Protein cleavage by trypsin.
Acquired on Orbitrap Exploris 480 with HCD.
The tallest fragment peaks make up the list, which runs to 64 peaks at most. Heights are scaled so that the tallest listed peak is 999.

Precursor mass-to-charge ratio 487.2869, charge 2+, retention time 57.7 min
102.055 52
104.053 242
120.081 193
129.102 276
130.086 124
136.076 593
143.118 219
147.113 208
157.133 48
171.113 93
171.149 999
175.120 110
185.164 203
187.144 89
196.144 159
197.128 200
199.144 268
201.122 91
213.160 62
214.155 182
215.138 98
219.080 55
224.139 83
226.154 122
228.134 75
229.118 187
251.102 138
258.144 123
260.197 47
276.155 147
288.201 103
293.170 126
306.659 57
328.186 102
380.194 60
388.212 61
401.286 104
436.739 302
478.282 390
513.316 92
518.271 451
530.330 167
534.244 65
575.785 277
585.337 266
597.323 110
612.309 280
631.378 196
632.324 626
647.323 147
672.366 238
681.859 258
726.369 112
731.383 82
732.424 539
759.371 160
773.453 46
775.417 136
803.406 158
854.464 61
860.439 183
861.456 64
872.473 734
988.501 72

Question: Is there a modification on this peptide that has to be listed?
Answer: No modification to report.

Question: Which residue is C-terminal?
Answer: Residue: arginine (R).

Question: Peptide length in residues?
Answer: 8 residues long.

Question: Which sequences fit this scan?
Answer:
1. QITTELLR 99%

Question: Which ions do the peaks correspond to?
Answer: 175.120 -> y1 | 288.201 -> y2 | 401.286 -> y3 | 530.330 -> y4 | 631.378 -> y5 | 732.424 -> y6 | 224.139 -> b2-H2O | 214.155 -> a2 | 478.282 -> p-H2O++ | 102.055 -> immonium E
Probably mixed in: VVIDYPKLEEEK (3+, m/z 487.93): 147.113 -> y1 | 199.144 -> b2 | 276.155 -> y2 | 534.244 -> y4 | 647.323 -> y5 | 775.417 -> y6 | 872.473 -> y7